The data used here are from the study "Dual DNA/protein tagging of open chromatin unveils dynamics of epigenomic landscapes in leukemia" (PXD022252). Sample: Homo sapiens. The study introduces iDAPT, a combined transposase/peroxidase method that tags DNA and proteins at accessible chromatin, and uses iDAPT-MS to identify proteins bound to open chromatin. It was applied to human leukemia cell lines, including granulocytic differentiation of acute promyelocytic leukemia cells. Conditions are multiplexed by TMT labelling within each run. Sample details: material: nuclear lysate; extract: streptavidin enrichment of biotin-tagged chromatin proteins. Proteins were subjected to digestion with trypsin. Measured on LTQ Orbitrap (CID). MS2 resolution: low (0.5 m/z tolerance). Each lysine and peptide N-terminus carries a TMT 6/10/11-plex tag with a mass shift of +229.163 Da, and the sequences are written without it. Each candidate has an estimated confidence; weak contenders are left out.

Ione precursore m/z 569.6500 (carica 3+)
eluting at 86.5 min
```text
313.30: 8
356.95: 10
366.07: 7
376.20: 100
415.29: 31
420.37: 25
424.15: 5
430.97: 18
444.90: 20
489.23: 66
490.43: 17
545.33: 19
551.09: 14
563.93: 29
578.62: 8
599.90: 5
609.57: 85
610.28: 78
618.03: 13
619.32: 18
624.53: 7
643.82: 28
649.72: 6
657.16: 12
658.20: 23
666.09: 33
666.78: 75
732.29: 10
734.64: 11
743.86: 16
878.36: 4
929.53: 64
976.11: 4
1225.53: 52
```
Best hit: M[+15.9949]IEDLQNELK (99%)
Elemental formula: C68[13C]8H129N15[15N]2O24S | Monoisotopic mass: 1705.9326 Da | Bond coverage: 7 of 9 | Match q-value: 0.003 | Organism: Homo sapiens | Observed mass: 1705.928 Da
Peak annotations:
  376.20 y1
  609.57 y8++
  610.28 b8++
  666.78 b9++
  489.23 y2
  666.09 y9++
  415.29 b5-H2O++
  563.93 prec-H2O+++
  619.32 b3
  430.97 y5++
  732.29 y4
  424.15 b5++